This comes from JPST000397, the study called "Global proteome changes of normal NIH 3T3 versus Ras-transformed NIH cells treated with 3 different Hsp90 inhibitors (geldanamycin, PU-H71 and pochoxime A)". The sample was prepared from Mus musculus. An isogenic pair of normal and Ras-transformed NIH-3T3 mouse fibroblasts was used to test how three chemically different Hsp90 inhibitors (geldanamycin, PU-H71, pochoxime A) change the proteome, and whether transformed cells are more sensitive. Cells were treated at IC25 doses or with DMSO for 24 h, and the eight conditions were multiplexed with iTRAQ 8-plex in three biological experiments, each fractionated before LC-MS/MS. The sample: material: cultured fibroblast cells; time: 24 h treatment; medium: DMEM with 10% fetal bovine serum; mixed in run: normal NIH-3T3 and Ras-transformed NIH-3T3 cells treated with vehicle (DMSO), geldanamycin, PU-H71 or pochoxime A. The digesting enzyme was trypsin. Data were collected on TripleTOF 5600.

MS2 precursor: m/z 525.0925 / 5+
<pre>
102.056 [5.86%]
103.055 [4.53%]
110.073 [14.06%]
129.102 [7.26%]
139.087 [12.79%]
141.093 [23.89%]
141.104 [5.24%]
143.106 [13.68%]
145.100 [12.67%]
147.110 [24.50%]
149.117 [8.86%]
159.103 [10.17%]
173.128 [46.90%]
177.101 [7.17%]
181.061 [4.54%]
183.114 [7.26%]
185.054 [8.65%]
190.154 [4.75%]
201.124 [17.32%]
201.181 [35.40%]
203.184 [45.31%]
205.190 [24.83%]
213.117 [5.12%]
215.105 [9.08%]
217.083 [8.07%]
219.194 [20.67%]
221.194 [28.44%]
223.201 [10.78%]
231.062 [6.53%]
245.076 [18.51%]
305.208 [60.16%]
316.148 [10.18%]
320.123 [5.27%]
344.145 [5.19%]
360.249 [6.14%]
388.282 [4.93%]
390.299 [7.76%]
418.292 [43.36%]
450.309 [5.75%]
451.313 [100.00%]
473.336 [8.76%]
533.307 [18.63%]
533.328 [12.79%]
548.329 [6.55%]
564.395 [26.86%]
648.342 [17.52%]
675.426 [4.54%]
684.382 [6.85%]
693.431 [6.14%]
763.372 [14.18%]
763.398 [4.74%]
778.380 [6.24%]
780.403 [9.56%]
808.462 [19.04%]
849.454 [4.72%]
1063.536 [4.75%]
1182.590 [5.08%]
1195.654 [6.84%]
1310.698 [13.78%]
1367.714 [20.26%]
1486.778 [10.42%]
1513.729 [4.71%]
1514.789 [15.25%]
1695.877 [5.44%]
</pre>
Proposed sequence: (itraq8)-IDDDK(itraq8)DGFVTVDELK(itraq8), 99%
Mods: an iTRAQ 8-plex tag on the N-terminus, an iTRAQ 8-plex tag on K5 and an iTRAQ 8-plex tag on K15
Elemental formula: C95[13C]21H189N26[15N]3O38
Mass error: -3.9 ppm
Intensity explained: 42%
Protein match: Calumenin (Calu, O35887)
Measured neutral mass: 2620.426 Da
Residues the ladder does not order: V9-V11
Fragment annotation:
451.313 y1
564.395 y2
693.431 y3
808.462 y4
418.292 b1
533.328 b2
648.342 b3
763.372 b4
1195.654 b5
1310.698 b6
1367.714 b7
1514.789 b8
675.426 y3-H2O
849.454 b10-NH3^2
390.299 a1
1486.778 a8
316.148 int TVD
320.123 int DGF
778.380 int DDDK(itraq8)
305.208 intact tag